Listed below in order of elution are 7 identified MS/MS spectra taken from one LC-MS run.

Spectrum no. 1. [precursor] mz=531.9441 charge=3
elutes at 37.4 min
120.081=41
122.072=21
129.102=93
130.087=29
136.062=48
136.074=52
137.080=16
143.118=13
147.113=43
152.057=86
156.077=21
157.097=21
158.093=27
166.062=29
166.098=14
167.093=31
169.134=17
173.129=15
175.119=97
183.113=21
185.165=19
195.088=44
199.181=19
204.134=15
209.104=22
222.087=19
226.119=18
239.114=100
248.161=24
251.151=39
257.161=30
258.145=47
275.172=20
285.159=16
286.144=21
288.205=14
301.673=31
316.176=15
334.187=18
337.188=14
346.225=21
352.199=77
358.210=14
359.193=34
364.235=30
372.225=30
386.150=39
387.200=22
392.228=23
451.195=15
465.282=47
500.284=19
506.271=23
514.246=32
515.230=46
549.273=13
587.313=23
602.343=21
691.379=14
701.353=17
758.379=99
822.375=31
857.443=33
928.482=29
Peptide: THLLHAVGNSIM(+15.99)ER 99%
Peaks accounted for: {"b2": 239.114, "y7-CH4SO": 758.379, "y1": 175.119, "b3": 352.199, "b4": 465.282, "y8-CH4SO": 857.443, "y7": 822.375, "b5²⁺": 301.673, "internal-HLL": 364.235, "y9-CH4SO": 928.482, "y1-NH3": 158.093, "y5-CH4SO": 587.313, "y3-CH4SO": 387.200, "b5": 602.343, "y4-CH4SO": 500.284, "b3-H2O": 334.187, "b13-H2O²⁺": 701.353, "y3": 451.195, "b6²⁺": 337.188}

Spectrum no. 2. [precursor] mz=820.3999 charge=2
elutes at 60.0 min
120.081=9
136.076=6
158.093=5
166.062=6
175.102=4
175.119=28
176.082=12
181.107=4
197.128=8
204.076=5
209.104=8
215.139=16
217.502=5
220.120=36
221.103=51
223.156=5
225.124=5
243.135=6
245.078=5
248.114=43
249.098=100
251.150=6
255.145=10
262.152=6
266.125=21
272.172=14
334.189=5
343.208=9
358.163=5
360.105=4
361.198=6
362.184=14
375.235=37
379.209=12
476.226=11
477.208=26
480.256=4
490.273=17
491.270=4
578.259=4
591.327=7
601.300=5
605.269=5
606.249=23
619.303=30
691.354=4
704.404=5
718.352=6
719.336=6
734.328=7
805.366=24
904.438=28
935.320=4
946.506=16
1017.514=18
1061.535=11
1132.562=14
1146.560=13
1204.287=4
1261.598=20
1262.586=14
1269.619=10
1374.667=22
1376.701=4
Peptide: QHLDELVADEDLSR 99%
Peaks accounted for: {"b2-NH3": 249.098, "b2-H2O": 248.114, "y3": 375.235, "y5": 619.303, "y1": 175.119, "y8": 904.438, "b4-NH3": 477.208, "y7": 805.366, "b5-NH3": 606.249, "y12": 1374.667, "b2": 266.125, "y11": 1261.598, "y9": 1017.514, "internal-EL-CO": 215.139, "b3-NH3": 362.184, "y10": 1146.560, "b3": 379.209, "b4-H2O": 476.226, "y6": 734.328, "b3-H2O": 361.198, "internal-EL": 243.135, "internal-HL": 251.150, "b6-NH3": 719.336, "b6-H2O": 718.352, "y2": 262.152, "internal-HL-CO": 223.156, "y1-NH3": 158.093, "internal-LDE": 358.163, "b5-H2O": 605.269, "internal-EL-H2O": 225.124, "y5-H2O": 601.300, "internal-DE": 245.078, "internal-DED": 360.105}

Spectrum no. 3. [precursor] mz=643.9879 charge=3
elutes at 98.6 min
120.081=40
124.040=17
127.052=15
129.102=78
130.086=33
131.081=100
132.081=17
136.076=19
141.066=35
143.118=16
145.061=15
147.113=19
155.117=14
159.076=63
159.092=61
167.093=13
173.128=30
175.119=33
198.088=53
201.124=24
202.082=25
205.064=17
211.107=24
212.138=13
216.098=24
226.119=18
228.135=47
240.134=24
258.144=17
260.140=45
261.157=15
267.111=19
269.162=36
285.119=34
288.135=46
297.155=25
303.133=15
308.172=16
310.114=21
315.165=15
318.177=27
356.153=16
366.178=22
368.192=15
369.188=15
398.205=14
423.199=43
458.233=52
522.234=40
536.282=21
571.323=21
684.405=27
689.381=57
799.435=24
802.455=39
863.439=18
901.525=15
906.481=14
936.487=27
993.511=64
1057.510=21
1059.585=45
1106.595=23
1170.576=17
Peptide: ASGGTVTWLGHDLLGM(+15.99)GNK 99%
Peaks accounted for: {"y2²⁺": 131.081, "y1-H2O": 129.102, "y10-CH4SO": 993.511, "b2": 159.076, "W immonium": 159.092, "b3-H2O": 198.088, "y5-CH4SO": 458.233, "internal-LGHD": 423.199, "y5": 522.234, "b2-H2O": 141.066, "y1-NH3": 130.086, "y9-CH4SO": 936.487, "y3": 318.177, "y7-CH4SO": 684.405, "internal-SGG": 202.082, "b3": 216.098, "internal-GTV-H2O": 240.134, "y8-CH4SO": 799.435, "y11-CH4SO": 1106.595, "internal-HDL": 366.178, "internal-GHD": 310.114, "y6-CH4SO": 571.323, "y10": 1057.510, "y1": 147.113, "internal-GTV": 258.144, "internal-LGH": 308.172, "b5-H2O": 356.153, "internal-GGTV": 315.165, "y2": 261.157, "internal-SGGT": 303.133}

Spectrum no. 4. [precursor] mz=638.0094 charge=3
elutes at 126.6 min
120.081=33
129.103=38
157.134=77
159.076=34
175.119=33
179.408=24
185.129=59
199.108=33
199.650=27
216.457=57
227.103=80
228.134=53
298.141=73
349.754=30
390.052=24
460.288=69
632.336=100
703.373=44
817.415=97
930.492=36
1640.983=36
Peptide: AIVQLDDGVAINAGDTLAR 90%
Peaks accounted for: {"y6": 632.336, "y8": 817.415, "a2": 157.134, "y4": 460.288, "b2": 185.129, "internal-VQ": 228.134, "y7": 703.373, "y9": 930.492, "y1": 175.119}

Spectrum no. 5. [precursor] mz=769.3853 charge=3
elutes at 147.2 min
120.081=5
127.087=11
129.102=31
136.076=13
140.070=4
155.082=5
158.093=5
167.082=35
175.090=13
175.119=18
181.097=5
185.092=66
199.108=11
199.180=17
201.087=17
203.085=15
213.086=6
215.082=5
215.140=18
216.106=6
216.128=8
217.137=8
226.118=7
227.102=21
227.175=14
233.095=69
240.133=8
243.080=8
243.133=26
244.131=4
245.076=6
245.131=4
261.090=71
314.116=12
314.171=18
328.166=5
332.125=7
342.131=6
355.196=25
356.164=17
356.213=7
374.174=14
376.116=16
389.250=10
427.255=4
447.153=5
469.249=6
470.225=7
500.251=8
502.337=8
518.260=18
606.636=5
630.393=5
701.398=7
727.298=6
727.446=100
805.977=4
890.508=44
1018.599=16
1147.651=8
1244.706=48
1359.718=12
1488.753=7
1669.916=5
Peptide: EMLLEAMEDPEKYPQLTIR 99%
Peaks accounted for: {"y6": 727.446, "b2": 261.090, "a2": 233.095, "internal-DP-CO": 185.092, "y10": 1244.706, "y7": 890.508, "internal-LE": 243.133, "internal-PEK": 355.196, "internal-PE": 227.102, "y1": 175.119, "internal-PEKY": 518.260, "internal-LT": 215.140, "internal-LEA": 314.171, "internal-LL-CO": 199.180, "internal-EA": 201.087, "b3-H2O": 356.164, "y8": 1018.599, "internal-MED": 376.116, "internal-AM": 203.085, "internal-LL": 227.175, "b3": 374.174, "Y immonium": 136.076, "internal-AM-CO": 175.090, "internal-EAM-H2O": 314.116, "y11": 1359.718, "internal-PE-CO": 199.108, "y3": 389.250, "y4": 502.337, "b2-H2O": 243.080, "y9": 1147.651, "internal-ML-CO": 217.137, "y12": 1488.753, "internal-PQ": 226.118, "internal-DPEK": 470.225, "internal-EAM": 332.125, "b4-H2O": 469.249, "internal-ED": 245.076, "internal-EDP": 342.131, "internal-DP": 213.086, "y5": 630.393, "y1-NH3": 158.093, "internal-AMED": 447.153, "internal-ML": 245.131, "internal-LLEA": 427.255}

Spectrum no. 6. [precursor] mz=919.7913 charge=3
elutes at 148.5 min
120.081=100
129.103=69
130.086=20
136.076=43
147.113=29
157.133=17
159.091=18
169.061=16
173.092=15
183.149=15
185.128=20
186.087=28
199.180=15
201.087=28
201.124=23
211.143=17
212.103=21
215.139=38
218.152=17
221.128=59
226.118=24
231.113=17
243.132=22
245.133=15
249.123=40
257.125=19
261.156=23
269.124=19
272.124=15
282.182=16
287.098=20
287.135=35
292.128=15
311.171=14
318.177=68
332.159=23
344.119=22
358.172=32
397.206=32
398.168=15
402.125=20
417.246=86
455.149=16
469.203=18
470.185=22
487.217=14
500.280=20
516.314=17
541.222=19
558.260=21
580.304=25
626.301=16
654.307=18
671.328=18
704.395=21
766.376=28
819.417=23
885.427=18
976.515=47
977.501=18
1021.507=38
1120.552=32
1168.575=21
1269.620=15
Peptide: LEGGNDVSLVAGQTFTFTTDTSVVGNK 90%
Peaks accounted for: {"F immonium": 120.081, "y4": 417.246, "y1-H2O": 129.103, "y3": 318.177, "y10": 1021.507, "a2": 215.139, "internal-GQT": 287.135, "internal-AGQT": 358.172, "y1": 147.113, "y8": 819.417, "y2": 261.156, "b2": 243.132, "internal-GGND": 344.119, "y11": 1168.575, "y7": 704.395, "internal-GND": 287.098, "y1-NH3": 130.086, "internal-GQT-H2O": 269.124, "internal-AGQ": 257.125, "b9": 885.427, "y5": 516.314, "y12": 1269.620}

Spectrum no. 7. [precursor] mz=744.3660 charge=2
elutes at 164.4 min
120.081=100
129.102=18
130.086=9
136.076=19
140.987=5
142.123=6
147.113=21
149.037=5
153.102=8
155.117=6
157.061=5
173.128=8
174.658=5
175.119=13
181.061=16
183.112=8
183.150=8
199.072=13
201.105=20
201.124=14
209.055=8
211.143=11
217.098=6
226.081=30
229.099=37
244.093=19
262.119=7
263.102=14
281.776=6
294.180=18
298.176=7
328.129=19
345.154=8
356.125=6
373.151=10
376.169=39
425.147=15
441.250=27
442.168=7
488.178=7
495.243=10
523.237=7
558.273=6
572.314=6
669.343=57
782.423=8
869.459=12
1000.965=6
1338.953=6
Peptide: ENFDISLPMFFK 99%
Peaks accounted for: {"F immonium": 120.081, "y5": 669.343, "internal-PMF": 376.169, "internal-PM": 229.099, "b2-H2O": 226.081, "y3": 441.250, "y1": 147.113, "internal-PM-CO": 201.105, "b2": 244.093, "y1-H2O": 129.102, "y2": 294.180, "internal-IS": 201.124, "internal-FD": 263.102, "y7": 869.459, "internal-LP": 211.143, "b3-H2O": 373.151, "y1-NH3": 130.086, "internal-IS-CO": 173.128, "internal-LP-CO": 183.150, "y6": 782.423, "internal-IS-H2O": 183.112, "internal-PMFF": 523.237, "internal-NF": 262.119, "internal-SLP": 298.176, "b4-H2O": 488.178}

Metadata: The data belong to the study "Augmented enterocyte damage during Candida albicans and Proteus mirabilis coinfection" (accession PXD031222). The study's record names Candida albicans and Proteus mirabilis HI4320. Peptides were produced with trypsin as the protease. The data come from Q Exactive HF.